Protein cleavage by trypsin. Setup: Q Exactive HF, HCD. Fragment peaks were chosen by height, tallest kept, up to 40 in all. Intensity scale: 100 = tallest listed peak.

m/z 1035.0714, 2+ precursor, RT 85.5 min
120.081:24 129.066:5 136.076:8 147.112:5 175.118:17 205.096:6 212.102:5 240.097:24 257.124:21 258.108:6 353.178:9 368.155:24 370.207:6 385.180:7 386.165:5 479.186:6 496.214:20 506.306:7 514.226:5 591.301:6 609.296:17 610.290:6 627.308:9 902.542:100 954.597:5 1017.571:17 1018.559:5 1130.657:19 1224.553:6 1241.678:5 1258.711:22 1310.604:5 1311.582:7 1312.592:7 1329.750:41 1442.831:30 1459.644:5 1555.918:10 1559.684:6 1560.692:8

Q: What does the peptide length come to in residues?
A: Number of residues: 18.

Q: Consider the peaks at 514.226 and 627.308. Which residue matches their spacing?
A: Observed difference: 113.082. Matching residue: leucine or isoleucine (L/I). Residue mass: 113.084.

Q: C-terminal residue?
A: R, arginine.

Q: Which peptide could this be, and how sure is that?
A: EQQQLLAQLDPSLVAFLR (0.99)

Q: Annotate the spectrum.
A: 902.542 y_8, 1329.750 y_12, 1442.831 y_13, 368.155 b_3-H2O, 120.081 Imm-F, 240.097 b_2-H2O, 1258.711 y_11, 257.124 int QQ, 496.214 b_4-H2O, 1130.657 y_10, 175.118 y_1, 609.296 b_5-H2O, 1017.571 y_9, 1555.918 y_14, 627.308 b_5, 385.180 int QQQ, 506.306 y_4, 258.108 b_2, 370.207 int QQL, 514.226 b_4, 1241.678 y_11-NH3, 386.165 b_3

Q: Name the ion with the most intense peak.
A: The peak at m/z 902.542 is the ion y_8, which here means the last 8 residues (PSLVAFLR), charge 1+.

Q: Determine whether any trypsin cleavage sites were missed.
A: Count: 0.